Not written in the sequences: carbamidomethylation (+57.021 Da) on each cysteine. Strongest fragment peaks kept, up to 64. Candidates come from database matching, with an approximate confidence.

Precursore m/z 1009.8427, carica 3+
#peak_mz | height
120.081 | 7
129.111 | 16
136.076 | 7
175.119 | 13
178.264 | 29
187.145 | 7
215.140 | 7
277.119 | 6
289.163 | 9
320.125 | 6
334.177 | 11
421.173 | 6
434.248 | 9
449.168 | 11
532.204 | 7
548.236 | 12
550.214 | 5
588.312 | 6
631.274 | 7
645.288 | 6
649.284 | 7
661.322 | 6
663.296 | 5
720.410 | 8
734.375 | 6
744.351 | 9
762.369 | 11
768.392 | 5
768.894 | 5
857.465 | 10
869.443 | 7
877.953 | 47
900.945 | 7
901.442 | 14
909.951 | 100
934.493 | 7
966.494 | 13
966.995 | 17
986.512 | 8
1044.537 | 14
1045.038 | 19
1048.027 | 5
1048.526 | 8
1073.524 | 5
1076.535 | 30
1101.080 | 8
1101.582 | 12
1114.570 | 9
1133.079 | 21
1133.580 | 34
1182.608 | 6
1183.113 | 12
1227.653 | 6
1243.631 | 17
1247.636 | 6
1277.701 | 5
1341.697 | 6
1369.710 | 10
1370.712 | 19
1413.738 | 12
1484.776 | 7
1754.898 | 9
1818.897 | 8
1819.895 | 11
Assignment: LTN[+0.9840]GFEVIGYIPGEGHNLQEHSVVM[+15.9949]IR isolated at M+1 (0.90)
Calculated monoisotopic mass: 3025.4968 Da
Bonds covered: 15 of 26
Source protein: Small ribosomal subunit protein uS12 (rpsL, Q2K9M1)
Protein's organism: Rhizobium etli
Assigned peaks: {"120.08": "F immonium", "136.08": "Y immonium", "175.12": "y1+", "187.15": "a2+", "215.14": "b2+", "277.12": "int FE", "320.13": "int N[+0.9840]GF", "334.18": "int IGY", "421.17": "int TN[+0.9840]GF", "449.17": "int N[+0.9840]GFE", "645.29": "b6-H2O+", "663.30": "b6+", "720.41": "y6+", "734.38": "a7+", "744.35": "b7-H2O+", "762.37": "b7+", "768.39": "y13++", "768.89": "y13++ iso1", "857.47": "y7+", "877.95": "y16-CH4SO++", "900.95": "y16-H2O++", "901.44": "y16-NH3++", "909.95": "y16++", "934.49": "y17-CH4SO++", "966.49": "y17++", "967.00": "y17++ iso1", "986.51": "y8+", "1044.54": "y19-CH4SO++", "1045.04": "y19-CH4SO++ iso1", "1048.03": "y18++", "1048.53": "y18++ iso1", "1076.54": "y19++", "1101.08": "y20-CH4SO++", "1101.58": "y20-CH4SO++ iso1", "1114.57": "y9+", "1133.08": "y20++", "1133.58": "y20++ iso1", "1182.61": "y21++", "1183.11": "y21++ iso1", "1227.65": "y10+", "1277.70": "y11-CH4SO+", "1341.70": "y11+", "1754.90": "y16-CH4SO+", "1818.90": "y16+", "1819.90": "y16+ iso1"}

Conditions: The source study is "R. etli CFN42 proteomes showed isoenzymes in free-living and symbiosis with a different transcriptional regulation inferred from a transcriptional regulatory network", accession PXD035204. This sample is of Rhizobium etli CFN 42 origin. Recorded for this sample: strain: CFN42; material: free-living cells; setting: free-living culture; time: 6 h growth; medium: minimal medium with ammonium chloride and succinate. The sample was digested using trypsin. Spectra were recorded on LTQ using HCD fragmentation.